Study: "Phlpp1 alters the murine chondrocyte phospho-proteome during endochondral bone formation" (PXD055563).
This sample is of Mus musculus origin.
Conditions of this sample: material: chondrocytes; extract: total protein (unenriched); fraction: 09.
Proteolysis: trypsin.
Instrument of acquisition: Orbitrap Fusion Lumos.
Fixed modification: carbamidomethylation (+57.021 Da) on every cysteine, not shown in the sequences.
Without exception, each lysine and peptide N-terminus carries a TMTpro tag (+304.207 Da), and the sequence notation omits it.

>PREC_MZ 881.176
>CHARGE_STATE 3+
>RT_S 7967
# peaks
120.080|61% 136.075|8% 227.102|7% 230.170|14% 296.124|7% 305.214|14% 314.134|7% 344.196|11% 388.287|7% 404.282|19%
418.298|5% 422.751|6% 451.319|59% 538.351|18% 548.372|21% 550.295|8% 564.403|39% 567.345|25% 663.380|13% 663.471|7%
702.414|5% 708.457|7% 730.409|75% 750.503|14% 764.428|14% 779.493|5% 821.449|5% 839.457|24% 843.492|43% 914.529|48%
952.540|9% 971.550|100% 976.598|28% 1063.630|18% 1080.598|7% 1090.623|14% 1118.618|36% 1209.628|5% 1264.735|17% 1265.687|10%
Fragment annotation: 451.319 is y1 +K, 564.403 is y2 +L, 663.471 is y3 +V, 750.503 is y4 +S, 976.598 is y6 +PE, 1063.630 is y7 +S, 404.282 is b1 +V, 567.345 is b2 +Y, 730.409 is b3 +Y, 843.492 is b4 +I, 914.529 is b5 +A, 971.550 is b6 +G, 1118.618 is b7 +F, 1265.687 is b8 +F, 702.414 is a3, 1090.623 is a7, 227.102 is int PE, 296.124 is int SPE-H2O, 314.134 is int SPE, 120.080 is immonium F, 136.075 is immonium Y, 305.214 is whole tag
Assignment: VYYIAGFFLTVSPESVLK 99%
Formula: C116[13C]14H199N21[15N]4O32
Theoretical neutral mass: 2640.5064 Da
Explained intensity: 77%
Bonds covered: 14 of 17
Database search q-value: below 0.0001
From protein: Adenosine kinase (Adk, P55264)
Protein positions: 180-197